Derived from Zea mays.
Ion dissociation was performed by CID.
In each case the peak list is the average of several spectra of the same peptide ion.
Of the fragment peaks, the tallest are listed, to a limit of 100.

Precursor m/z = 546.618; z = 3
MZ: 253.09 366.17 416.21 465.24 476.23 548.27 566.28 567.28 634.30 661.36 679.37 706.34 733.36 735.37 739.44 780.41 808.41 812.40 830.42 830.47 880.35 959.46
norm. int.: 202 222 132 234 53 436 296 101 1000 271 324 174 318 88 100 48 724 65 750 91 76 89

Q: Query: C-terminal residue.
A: K (lysine).

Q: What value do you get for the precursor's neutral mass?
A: Subtract 1.00728 from the m/z and multiply the result by 3: 1636.832 Da.

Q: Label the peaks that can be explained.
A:
y4+ 476.23
y6+ 634.30
y7+ 733.36
y8+ 830.42
y9+ 959.46
b2+ 253.09
b3+ 366.17
b4+ 465.24
b5+ 566.28
b6+ 679.37
b7+ 808.41
y8-H2O+ 812.40
b5-H2O+ 548.27
b6-H2O+ 661.36
a7+ 780.41
b5+ isotope 567.28

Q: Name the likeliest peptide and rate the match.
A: {"DHIVTLEPVTGEAEK": "99%"}

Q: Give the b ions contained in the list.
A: b2, b3, b4, b5, b6 and b7.